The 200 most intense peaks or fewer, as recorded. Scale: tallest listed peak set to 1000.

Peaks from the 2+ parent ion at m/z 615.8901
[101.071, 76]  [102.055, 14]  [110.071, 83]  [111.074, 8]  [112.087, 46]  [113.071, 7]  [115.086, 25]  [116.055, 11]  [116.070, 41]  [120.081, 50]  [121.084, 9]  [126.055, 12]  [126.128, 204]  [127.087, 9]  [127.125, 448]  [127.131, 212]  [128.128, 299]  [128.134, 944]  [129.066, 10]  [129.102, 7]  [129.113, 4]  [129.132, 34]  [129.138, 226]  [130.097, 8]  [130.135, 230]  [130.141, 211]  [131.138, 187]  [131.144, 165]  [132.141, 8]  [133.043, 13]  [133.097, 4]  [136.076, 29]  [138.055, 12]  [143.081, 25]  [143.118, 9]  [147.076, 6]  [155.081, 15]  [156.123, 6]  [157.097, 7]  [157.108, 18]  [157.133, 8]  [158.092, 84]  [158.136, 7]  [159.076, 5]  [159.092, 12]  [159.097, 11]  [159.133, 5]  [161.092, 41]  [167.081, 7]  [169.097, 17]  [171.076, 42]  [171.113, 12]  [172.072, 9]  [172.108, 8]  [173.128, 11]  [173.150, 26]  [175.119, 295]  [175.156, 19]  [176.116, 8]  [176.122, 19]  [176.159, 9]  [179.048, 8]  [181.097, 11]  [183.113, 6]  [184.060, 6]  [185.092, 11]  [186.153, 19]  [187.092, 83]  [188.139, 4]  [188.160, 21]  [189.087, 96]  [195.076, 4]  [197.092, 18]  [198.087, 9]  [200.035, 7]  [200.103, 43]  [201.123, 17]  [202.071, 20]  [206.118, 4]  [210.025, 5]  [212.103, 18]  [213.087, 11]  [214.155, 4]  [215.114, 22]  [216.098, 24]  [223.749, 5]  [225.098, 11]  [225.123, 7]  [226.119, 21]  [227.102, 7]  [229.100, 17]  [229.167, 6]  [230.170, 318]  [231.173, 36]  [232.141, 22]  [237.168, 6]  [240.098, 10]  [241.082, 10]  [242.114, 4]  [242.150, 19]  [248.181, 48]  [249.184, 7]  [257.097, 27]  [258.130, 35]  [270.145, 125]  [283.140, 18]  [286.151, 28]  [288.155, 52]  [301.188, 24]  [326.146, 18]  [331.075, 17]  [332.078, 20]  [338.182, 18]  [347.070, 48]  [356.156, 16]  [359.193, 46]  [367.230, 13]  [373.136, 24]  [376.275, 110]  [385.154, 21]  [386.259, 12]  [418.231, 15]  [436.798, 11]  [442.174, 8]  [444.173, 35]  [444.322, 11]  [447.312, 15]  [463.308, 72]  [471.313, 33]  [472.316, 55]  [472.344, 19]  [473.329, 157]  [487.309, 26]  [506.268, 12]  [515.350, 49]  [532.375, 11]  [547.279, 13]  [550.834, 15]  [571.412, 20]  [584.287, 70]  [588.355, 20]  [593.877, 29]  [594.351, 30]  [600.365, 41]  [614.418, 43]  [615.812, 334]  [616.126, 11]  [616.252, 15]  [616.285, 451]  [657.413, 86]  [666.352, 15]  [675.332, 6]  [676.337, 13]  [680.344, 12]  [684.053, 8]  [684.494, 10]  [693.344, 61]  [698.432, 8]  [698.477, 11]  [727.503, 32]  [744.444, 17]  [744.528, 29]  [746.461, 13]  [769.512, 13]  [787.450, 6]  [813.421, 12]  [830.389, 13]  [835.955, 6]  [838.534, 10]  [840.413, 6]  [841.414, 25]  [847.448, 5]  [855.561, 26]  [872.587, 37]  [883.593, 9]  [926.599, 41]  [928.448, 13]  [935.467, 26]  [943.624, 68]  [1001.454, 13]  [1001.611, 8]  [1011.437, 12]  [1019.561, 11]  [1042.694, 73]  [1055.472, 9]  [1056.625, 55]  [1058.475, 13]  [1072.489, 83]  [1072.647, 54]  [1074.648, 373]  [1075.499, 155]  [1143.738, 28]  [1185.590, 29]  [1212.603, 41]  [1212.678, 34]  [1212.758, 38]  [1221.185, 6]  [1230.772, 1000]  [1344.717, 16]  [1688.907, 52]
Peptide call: STVAQLVK(tmt)R
Confidence: 99%
PTMs: a TMT 6/10/11-plex tag on K8 | Molecular formula: C51[13C]4H100N15[15N]O15 | Calculated monoisotopic mass: 1229.7659 Da | Bonds covered: 7 of 8 | From protein: ATP synthase F(1) complex subunit alpha, mitochondrial (ATP5F1A, P25705) | Protein's organism: Homo sapiens
Labelled peaks: 175.12 y1; 532.38 y2; 744.53 y4; 872.59 y5; 436.80 y5++; 943.62 y6; 472.32 y6++; 1042.69 y7; 1143.74 y8; 189.09 b2; 288.16 b3; 359.19 b4; 157.11 y1-H2O; 158.09 y1-NH3; 515.35 y2-NH3; 727.50 y4-NH3; 855.56 y5-NH3; 926.60 y6-NH3; 171.08 b2-H2O; 270.15 b3-H2O; 161.09 a2; 1230.77 parent; 698.48 int QLVK(tmt); 101.07 Q immonium; 112.09 R-NH3 immonium; 129.11 R immonium; 230.17 whole tag; 126.13 tag reporter; 127.13 tag reporter; 127.13 tag reporter; 128.13 tag reporter; 128.13 tag reporter; 129.13 tag reporter; 129.14 tag reporter; 130.14 tag reporter; 130.14 tag reporter; 131.14 tag reporter; 131.14 tag reporter; 132.14 tag reporter M+1; 176.12 y1 M+1; 231.17 whole tag M+1

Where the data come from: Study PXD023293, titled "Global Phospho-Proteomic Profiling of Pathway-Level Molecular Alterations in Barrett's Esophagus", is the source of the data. In terms of species, the sample is from Homo sapiens. Sample details: material: esophageal biopsy; multiplexed: Barrett's esophagus, paired adjacent normal and non-Barrett's control biopsies. The protease here was trypsin. Mass spectrometer: Q Exactive HF-X. Fragment peaks have been charge-reduced to 1+ wherever their charge could be determined.